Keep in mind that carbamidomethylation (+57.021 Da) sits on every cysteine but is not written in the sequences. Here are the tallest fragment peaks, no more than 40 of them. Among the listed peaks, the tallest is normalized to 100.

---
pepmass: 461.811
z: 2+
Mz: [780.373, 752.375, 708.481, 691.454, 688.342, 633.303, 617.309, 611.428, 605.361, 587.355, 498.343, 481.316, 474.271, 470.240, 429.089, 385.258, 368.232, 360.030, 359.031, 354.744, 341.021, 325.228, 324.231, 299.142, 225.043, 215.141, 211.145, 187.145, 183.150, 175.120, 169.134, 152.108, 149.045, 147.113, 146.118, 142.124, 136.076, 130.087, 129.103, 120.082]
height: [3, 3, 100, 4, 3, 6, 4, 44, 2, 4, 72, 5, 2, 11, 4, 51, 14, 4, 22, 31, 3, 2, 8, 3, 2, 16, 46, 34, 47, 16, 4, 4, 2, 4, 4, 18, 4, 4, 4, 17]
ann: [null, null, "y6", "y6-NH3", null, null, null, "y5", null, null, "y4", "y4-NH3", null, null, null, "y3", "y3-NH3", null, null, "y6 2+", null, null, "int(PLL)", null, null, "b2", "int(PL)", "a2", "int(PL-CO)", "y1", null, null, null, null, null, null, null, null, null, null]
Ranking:
#1 ITPLLPLR	confident, 99%
Elemental formula: C44H79N11O10
Monoisotopic mass: 921.6011 Da
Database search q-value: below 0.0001

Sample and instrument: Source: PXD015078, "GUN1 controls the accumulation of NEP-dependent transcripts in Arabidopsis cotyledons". Sample from Arabidopsis thaliana. The sample: strain: Col-0; genotype: wild type; material: seedlings (cotyledons); treatment: lincomycin; time: 6 days after sowing; extract: soluble protein fraction. Cleavage enzyme: trypsin. MS instrument: Q Exactive.